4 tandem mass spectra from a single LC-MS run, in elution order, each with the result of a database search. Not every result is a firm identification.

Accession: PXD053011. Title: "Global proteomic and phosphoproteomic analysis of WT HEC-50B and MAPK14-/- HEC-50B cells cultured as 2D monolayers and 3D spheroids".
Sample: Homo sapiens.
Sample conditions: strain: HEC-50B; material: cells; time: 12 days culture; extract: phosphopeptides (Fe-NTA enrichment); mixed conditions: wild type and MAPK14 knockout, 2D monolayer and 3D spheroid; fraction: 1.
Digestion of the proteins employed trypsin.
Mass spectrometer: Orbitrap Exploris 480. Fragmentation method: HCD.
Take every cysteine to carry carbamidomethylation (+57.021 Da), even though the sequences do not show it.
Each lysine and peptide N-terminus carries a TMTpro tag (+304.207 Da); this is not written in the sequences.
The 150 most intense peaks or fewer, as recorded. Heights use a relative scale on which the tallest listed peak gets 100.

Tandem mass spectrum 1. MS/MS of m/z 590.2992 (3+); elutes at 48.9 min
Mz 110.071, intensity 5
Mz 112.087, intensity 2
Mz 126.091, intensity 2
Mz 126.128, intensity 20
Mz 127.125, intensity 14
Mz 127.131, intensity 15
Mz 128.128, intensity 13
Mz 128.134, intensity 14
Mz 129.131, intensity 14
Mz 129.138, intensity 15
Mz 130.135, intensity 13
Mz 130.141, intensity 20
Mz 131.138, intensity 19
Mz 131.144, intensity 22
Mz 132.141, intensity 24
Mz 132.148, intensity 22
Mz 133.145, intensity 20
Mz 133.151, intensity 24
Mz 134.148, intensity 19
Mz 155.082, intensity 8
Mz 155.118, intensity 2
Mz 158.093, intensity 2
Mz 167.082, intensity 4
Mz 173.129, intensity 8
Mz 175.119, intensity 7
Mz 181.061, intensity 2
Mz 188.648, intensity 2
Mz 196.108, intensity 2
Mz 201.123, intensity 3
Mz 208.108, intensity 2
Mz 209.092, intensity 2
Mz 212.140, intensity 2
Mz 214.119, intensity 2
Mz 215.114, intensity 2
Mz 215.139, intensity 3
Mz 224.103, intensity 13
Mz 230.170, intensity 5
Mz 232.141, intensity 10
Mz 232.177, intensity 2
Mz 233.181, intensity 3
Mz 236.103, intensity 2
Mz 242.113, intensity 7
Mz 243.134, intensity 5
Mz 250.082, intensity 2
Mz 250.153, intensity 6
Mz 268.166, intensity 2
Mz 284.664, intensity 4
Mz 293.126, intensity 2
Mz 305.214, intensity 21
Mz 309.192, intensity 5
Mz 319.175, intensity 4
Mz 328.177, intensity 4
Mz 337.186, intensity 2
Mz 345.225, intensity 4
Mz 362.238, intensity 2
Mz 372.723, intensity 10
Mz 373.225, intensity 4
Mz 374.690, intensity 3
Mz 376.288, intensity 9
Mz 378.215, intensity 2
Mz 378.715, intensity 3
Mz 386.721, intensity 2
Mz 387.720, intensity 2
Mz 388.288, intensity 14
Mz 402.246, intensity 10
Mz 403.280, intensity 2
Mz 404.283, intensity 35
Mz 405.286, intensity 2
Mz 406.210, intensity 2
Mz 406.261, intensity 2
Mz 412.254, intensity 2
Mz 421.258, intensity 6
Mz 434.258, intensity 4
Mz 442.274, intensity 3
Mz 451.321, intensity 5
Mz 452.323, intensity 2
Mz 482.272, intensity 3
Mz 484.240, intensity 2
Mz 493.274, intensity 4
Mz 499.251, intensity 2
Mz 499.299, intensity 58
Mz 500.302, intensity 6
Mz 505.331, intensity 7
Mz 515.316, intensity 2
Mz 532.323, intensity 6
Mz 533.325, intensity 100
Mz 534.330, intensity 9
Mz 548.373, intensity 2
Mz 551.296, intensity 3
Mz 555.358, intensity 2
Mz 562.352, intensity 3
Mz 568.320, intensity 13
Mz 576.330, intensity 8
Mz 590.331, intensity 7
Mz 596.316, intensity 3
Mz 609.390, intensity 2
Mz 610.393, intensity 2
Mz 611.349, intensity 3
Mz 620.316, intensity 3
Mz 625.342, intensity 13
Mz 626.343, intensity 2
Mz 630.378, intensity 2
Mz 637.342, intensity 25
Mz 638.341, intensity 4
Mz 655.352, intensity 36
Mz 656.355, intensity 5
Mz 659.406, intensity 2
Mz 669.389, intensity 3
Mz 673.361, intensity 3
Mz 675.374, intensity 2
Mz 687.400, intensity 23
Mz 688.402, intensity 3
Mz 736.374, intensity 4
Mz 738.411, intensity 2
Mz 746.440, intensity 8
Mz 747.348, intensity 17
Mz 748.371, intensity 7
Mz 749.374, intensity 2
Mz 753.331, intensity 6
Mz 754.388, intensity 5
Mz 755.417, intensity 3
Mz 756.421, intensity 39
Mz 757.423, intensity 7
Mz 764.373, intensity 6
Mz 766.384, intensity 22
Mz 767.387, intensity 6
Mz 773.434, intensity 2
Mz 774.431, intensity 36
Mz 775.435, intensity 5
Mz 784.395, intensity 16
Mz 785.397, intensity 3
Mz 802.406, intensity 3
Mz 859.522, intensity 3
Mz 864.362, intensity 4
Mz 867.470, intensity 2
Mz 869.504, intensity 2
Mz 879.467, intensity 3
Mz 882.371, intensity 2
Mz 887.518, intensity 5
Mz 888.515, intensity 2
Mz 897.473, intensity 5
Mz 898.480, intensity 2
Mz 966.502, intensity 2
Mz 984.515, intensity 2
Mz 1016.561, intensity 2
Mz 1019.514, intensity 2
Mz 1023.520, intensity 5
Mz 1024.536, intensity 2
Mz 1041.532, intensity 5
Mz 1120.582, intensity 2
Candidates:
1. VEPGSLESS[+79.9663]PGLGR, probability 99%
Matched intensity: 74%
Bonds covered: 12 of 13
Protein: La-related protein 4B (LARP4B, Q92615)
Taxon: Homo sapiens
Measured neutral mass: 1767.876 Da
What each peak is: 175.119 y1, 232.141 y2, 345.225 y3, 402.246 y4, 499.299 y5, 250.153 y5 2+, 753.331 y7, 882.371 y8, 404.283 b1, 533.325 b2, 630.378 b3, 687.400 b4, 774.431 b5, 887.518 b6, 1016.561 b7, 158.093 y1-NH3, 215.114 y2-NH3, 482.272 y5-NH3, 568.320 y6-H3PO4, 284.664 y6-H3PO4 2+, 655.352 y7-H3PO4, 328.177 y7-H3PO4 2+, 784.395 y8-H3PO4, 864.362 y8-H2O, 897.473 y9-H3PO4, 984.515 y10-H3PO4, 1041.532 y11-H3PO4, 515.316 b2-H2O, 669.389 b4-H2O, 756.421 b5-H2O, 869.504 b6-H2O, 376.288 a1, 505.331 a2, 659.406 a4, 746.440 a5, 859.522 a6, 155.082 PG internal, 173.129 SL-CO internal, 201.123 SL internal, 215.139 LE-CO internal, 224.103 PGS-H2O internal, 242.113 PGS internal, 243.134 LE internal, 268.166 PGL internal, 484.240 PGSLE internal, 112.087 imm. R-NH3, 305.214 intact tag, 126.128 reporter, 127.125 reporter, 127.131 reporter, 128.128 reporter, 128.134 reporter, 129.131 reporter, 129.138 reporter, 130.135 reporter, 130.141 reporter, 131.138 reporter, 131.144 reporter, 132.141 reporter, 132.148 reporter, 133.145 reporter, 133.151 reporter, 134.148 reporter, 405.286 b1 13C, 500.302 y5 13C, 534.330 b2 13C, 656.355 y7-H3PO4 13C, 688.402 b4 13C, 757.423 b5-H2O 13C, 775.435 b5 13C, 785.397 y8-H3PO4 13C, 888.515 b6 13C, 898.480 y9-H3PO4 13C

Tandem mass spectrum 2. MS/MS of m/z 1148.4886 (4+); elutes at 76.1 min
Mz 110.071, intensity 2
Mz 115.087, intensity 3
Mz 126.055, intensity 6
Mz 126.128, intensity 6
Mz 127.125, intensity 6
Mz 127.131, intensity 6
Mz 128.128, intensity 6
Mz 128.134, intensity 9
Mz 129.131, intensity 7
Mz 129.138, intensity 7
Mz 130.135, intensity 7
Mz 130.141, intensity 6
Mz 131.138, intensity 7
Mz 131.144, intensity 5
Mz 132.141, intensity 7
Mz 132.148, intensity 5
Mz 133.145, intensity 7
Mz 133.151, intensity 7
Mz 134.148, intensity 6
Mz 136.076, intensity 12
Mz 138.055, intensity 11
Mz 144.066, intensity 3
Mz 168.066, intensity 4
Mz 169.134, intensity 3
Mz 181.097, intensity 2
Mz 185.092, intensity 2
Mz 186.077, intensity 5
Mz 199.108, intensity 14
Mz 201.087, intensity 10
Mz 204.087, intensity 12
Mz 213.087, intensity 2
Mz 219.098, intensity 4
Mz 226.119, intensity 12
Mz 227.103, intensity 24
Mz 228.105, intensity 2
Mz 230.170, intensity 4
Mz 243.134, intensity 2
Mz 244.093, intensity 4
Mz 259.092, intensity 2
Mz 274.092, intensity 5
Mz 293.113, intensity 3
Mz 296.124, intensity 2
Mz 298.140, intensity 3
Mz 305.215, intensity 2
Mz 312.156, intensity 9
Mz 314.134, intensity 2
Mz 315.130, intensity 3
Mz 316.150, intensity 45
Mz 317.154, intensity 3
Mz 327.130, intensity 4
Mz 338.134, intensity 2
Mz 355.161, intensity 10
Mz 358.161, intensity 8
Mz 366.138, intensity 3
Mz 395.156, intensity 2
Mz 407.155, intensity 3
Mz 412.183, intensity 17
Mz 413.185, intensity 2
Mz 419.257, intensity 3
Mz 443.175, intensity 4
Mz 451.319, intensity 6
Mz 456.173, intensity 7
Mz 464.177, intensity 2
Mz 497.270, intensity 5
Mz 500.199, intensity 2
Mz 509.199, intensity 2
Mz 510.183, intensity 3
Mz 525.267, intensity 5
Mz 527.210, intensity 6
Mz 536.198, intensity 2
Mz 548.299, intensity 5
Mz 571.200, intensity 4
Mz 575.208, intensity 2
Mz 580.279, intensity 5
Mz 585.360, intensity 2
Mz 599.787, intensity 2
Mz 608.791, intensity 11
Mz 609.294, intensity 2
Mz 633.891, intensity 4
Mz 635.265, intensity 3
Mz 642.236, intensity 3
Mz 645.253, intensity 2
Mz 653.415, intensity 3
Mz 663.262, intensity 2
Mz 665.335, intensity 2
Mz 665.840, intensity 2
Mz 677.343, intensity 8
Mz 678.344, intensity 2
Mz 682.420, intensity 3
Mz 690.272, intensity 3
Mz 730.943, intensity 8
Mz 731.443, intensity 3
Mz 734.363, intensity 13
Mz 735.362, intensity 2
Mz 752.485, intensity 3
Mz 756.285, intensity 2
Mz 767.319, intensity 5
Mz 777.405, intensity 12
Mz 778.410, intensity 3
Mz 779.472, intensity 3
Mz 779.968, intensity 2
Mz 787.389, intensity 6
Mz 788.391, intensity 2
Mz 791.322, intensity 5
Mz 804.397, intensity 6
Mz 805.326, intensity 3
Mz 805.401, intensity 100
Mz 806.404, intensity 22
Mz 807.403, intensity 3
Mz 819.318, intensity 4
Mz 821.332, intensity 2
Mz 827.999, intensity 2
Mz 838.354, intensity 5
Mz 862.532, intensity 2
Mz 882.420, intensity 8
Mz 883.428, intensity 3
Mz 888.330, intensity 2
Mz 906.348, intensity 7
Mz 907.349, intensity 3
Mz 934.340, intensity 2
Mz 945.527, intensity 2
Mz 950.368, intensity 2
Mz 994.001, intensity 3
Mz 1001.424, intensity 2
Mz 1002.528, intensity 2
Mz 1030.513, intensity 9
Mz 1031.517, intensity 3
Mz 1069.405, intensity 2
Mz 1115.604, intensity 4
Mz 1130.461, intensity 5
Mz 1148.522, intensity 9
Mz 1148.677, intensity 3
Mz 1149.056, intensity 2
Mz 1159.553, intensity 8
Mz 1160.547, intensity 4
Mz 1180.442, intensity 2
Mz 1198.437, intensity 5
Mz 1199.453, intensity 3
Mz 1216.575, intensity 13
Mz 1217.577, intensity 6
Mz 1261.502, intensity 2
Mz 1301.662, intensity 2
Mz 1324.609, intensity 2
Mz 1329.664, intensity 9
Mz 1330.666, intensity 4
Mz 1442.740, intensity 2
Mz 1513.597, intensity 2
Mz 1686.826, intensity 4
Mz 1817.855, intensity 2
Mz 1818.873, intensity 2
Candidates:
1. NEEGAPQEGILEDMPVDPDNEAYEMPSEEGYQDYEPEA, probability 90%
Matched intensity: 69%
Bonds covered: 15 of 37
Protein: Alpha-synuclein (SNCA, P37840)
Taxon: Homo sapiens
Measured neutral mass: 4589.925 Da
What each peak is: 219.098 y2, 316.150 y3, 1513.597 y13, 419.257 b1, 548.299 b2, 677.343 b3, 734.363 b4, 805.401 b5, 1030.513 b7, 1159.553 b8, 1216.575 b9, 1329.664 b10, 1442.740 b11, 1686.826 b13, 1817.855 b14, 201.087 y2-H2O, 298.140 y3-H2O, 787.389 b5-H2O, 777.405 a5, 1301.662 a10, 185.092 PS internal, 199.108 EP-CO internal, 213.087 DP internal, 226.119 PQ internal, 227.103 EP internal, 243.134 LE internal, 244.093 NE internal, 259.092 EE internal, 293.113 YE internal, 296.124 PSE-H2O internal, 312.156 PVD internal, 314.134 PSE internal, 315.130 QEG internal, 327.130 PDN internal, 355.161 PQE internal, 358.161 LED internal, 407.155 YQD internal, 412.183 PQEG internal, 443.175 PSEE internal, 456.173 PDNE internal, 464.177 GYQD internal, 500.199 PSEEG internal, 525.267 PQEGI internal, 527.210 PDNEA internal, 536.198 QDYE internal, 663.262 PSEEGY internal, 690.272 PDNEAY internal, 136.076 imm. Y, 305.215 intact tag, 126.128 reporter, 127.125 reporter, 127.131 reporter, 128.128 reporter, 128.134 reporter, 129.131 reporter, 129.138 reporter, 130.135 reporter, 130.141 reporter, 131.138 reporter, 131.144 reporter, 132.141 reporter, 132.148 reporter, 133.145 reporter, 133.151 reporter, 134.148 reporter, 228.105 EP internal 13C, 317.154 y3 13C, 413.185 PQEG internal 13C, 678.344 b3 13C, 735.362 b4 13C, 778.410 a5 13C, 788.391 b5-H2O 13C, 806.404 b5 13C, 807.403 b5 13C2, 1031.517 b7 13C, 1160.547 b8 13C, 1217.577 b9 13C, 1330.666 b10 13C, 1818.873 b14 13C

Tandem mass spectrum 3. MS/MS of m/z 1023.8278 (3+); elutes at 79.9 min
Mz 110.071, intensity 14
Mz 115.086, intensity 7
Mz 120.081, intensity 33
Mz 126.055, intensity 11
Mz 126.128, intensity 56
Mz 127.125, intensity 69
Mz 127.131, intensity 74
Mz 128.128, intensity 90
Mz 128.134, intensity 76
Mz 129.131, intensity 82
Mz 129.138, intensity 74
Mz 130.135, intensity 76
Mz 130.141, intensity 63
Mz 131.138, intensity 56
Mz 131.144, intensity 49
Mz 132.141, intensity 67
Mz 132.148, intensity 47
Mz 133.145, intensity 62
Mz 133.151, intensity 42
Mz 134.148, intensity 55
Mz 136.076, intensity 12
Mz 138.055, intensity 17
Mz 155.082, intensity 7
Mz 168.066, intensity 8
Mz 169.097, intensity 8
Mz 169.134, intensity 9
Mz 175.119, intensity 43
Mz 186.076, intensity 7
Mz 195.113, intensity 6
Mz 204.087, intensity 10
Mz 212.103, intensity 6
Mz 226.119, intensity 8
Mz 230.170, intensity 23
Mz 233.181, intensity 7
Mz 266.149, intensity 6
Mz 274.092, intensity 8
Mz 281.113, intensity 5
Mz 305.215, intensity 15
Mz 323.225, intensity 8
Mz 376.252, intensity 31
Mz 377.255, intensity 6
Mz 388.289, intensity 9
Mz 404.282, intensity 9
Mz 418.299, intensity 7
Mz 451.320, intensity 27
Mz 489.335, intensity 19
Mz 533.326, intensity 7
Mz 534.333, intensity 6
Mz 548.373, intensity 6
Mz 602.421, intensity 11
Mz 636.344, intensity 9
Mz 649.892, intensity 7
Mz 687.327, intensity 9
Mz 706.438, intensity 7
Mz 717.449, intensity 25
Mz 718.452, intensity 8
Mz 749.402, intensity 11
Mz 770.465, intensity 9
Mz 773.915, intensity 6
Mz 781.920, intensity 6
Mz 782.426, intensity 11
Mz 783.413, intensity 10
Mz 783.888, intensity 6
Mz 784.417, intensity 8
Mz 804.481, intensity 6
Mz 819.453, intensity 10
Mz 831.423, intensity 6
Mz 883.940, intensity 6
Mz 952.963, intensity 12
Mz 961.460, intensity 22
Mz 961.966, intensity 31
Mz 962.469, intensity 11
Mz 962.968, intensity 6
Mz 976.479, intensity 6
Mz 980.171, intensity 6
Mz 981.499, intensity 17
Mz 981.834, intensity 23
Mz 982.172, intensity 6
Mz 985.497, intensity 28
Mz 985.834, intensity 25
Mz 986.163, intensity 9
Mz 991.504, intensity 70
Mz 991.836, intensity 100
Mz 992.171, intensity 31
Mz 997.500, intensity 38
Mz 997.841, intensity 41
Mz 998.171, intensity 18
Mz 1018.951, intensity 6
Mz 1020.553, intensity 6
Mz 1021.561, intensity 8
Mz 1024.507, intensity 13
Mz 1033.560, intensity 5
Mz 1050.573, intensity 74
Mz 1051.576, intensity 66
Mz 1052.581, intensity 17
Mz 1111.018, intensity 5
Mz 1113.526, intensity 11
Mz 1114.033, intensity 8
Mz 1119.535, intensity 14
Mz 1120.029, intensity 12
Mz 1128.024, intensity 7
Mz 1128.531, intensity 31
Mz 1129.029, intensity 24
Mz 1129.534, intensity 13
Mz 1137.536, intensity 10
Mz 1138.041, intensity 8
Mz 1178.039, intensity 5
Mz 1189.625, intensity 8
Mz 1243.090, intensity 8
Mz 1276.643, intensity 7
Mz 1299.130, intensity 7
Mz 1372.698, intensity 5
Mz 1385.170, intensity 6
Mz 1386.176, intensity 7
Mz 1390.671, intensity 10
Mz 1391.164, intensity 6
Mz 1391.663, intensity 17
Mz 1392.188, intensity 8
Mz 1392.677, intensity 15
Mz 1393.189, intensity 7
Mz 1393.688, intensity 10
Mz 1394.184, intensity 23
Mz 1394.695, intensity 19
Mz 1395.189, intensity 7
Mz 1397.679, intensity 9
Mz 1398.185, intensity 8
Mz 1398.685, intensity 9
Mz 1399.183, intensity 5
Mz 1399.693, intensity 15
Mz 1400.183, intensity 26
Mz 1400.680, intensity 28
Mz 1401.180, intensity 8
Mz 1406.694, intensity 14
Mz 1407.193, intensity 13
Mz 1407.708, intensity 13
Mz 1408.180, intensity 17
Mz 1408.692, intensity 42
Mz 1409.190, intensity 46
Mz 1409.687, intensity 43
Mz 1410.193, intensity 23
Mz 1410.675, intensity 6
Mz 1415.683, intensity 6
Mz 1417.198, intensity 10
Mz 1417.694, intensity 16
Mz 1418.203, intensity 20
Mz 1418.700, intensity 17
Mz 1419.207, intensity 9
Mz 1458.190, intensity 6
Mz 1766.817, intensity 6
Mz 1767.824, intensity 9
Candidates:
1. ALLDSSENCDRLSSS[+79.9663]PGLFGAFSVR, probability 80%
2. ALLDSSENCDRLSS[+79.9663]SPGLFGAFSVR, probability 15%
Localization is not certain.
Protein: Regulation of nuclear pre-mRNA domain-containing protein 2 (RPRD2, Q5VT52)
Taxon: Homo sapiens
Measured neutral mass: 3068.462 Da
What each peak is (best match): 175.119 y1, 636.344 y6, 783.413 y7, 1050.573 y10, 376.252 b1, 489.335 b2, 602.421 b3, 717.449 b4, 804.481 b5, 1020.553 b7, 1033.560 y10-NH3, 687.327 y13-H2O 2+, 781.920 y15-H3PO4 2+, 976.479 y18-H3PO4 2+, 1128.024 y21-H3PO4 2+, 831.423 b12-NH3 2+, 961.460 b15-H3PO4 2+, 120.081 imm. F, 305.215 intact tag, 126.128 reporter, 127.125 reporter, 127.131 reporter, 128.128 reporter, 128.134 reporter, 129.131 reporter, 129.138 reporter, 130.135 reporter, 130.141 reporter, 131.138 reporter, 131.144 reporter, 132.141 reporter, 132.148 reporter, 133.145 reporter, 133.151 reporter, 134.148 reporter, 377.255 b1 13C, 718.452 b4 13C, 784.417 y7 13C, 961.966 b15-H3PO4 2+ 13C, 962.469 b15-H3PO4 2+ 13C2, 962.968 b15-H3PO4 2+ 13C3, 1021.561 b7 13C, 1051.576 y10 13C, 1052.581 y10 13C2

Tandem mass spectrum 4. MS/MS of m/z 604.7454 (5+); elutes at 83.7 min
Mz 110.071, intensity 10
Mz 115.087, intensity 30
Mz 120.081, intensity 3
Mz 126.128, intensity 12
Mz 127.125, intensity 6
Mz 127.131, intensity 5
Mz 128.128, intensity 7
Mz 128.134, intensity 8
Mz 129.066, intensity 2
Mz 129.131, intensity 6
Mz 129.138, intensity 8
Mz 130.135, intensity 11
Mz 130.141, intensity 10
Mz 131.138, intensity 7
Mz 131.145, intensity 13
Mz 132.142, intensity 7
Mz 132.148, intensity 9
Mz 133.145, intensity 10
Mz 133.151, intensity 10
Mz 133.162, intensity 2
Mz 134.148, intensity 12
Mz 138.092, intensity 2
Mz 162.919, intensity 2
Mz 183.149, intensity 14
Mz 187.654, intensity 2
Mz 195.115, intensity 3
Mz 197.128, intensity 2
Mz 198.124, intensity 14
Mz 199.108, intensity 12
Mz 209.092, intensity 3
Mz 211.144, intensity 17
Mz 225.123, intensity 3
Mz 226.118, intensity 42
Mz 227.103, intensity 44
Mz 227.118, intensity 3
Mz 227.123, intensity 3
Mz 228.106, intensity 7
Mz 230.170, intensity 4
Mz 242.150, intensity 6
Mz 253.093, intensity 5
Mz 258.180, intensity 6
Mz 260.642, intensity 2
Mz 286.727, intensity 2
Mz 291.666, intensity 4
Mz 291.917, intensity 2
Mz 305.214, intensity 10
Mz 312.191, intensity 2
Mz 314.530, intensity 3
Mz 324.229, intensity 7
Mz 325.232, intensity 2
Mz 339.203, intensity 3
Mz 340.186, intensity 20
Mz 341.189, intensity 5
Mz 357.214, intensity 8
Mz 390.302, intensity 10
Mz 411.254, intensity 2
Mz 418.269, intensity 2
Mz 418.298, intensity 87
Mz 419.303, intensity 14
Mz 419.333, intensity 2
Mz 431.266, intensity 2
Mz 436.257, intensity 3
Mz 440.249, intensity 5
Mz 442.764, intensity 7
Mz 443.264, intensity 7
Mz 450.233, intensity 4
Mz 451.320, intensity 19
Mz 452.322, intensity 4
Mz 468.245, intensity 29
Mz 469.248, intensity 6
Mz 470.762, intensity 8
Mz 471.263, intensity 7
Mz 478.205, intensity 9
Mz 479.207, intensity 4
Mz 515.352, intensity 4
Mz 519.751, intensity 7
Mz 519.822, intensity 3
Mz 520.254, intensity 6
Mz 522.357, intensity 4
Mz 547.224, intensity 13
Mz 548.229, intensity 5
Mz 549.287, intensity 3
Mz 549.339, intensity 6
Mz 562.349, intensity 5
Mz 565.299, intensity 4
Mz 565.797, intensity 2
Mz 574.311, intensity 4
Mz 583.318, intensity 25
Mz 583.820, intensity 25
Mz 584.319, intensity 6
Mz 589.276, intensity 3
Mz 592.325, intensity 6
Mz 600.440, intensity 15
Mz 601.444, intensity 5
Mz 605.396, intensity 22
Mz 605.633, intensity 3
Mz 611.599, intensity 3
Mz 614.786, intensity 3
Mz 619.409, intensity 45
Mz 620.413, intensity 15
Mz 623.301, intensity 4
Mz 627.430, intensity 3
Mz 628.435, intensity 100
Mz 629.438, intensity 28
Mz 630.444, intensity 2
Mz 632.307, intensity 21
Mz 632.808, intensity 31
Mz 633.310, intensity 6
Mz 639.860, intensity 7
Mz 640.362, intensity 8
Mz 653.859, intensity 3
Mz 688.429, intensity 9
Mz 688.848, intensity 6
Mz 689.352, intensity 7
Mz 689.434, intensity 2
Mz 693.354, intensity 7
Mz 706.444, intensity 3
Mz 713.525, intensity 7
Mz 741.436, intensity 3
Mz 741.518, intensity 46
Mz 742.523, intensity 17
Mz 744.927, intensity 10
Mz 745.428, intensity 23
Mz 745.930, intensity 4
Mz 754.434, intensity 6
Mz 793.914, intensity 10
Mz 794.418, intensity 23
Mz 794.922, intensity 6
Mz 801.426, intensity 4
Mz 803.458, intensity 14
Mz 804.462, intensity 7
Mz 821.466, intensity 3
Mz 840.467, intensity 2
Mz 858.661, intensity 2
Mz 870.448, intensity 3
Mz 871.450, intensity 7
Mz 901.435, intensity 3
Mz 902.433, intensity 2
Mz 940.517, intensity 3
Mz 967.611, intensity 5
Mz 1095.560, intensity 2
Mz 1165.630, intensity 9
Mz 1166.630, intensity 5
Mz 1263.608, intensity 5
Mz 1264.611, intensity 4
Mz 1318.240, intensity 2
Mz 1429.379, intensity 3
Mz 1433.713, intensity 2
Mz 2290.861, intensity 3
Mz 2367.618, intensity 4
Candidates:
1. LPLLPELQPQPLLPQHDS[+79.9663]PAK, probability 99%
Matched intensity: 79%
Bonds covered: 13 of 20
Protein: Pantothenate kinase 1 (PANK1, Q8TE04)
Taxon: Homo sapiens
Measured neutral mass: 3018.691 Da
What each peak is: 451.320 y1, 522.357 y2, 619.409 y3, 901.435 y5, 519.751 y6 2+, 1263.608 y8, 632.307 y8 2+, 688.848 y9 2+, 793.914 y11 2+, 418.298 b1, 515.352 b2, 628.435 b3, 741.518 b4, 967.611 b6, 688.429 y4-H3PO4, 803.458 y5-H3PO4, 940.517 y6-H3PO4, 470.762 y6-H3PO4 2+, 1165.630 y8-H3PO4, 583.318 y8-H3PO4 2+, 623.301 y8-H2O 2+, 639.860 y9-H3PO4 2+, 744.927 y11-H3PO4 2+, 390.302 a1, 600.440 a3, 713.525 a4, 183.149 PL-CO internal, 198.124 QP-CO internal, 199.108 PE-CO internal, 209.092 PE-H2O internal, 211.144 PL internal, 226.118 QP internal, 227.103 PE internal, 242.150 LQ internal, 253.093 HD internal, 324.229 PLL internal, 339.203 LQP internal, 340.186 LPE internal, 436.257 PQPL internal, 468.245 PELQ internal, 478.205 PQHD internal, 549.339 PQPLL internal, 565.299 PELQP internal, 693.354 PELQPQ internal, 110.071 imm. H, 305.214 intact tag, 126.128 reporter, 127.125 reporter, 127.131 reporter, 128.128 reporter, 128.134 reporter, 129.131 reporter, 129.138 reporter, 130.135 reporter, 130.141 reporter, 131.138 reporter, 131.145 reporter, 132.142 reporter, 132.148 reporter, 133.145 reporter, 133.151 reporter, 134.148 reporter, 227.123 QP internal 13C, 228.106 PE internal 13C, 325.232 PLL internal 13C, 341.189 LPE internal 13C, 419.303 b1 13C, 452.322 y1 13C, 469.248 PELQ internal 13C, 471.263 y6-H3PO4 2+ 13C, 479.207 PQHD internal 13C, 520.254 y6 2+ 13C, 583.820 y8-H3PO4 2+ 13C, 584.319 y8-H3PO4 2+ 13C2, 601.444 a3 13C, 620.413 y3 13C, 629.438 b3 13C, 630.444 b3 13C2, 632.808 y8 2+ 13C, 633.310 y8 2+ 13C2, 640.362 y9-H3PO4 2+ 13C, 689.352 y9 2+ 13C, 689.434 y4-H3PO4 13C, 742.523 b4 13C, 804.462 y5-H3PO4 13C, 902.433 y5 13C, 1166.630 y8-H3PO4 13C, 1264.611 y8 13C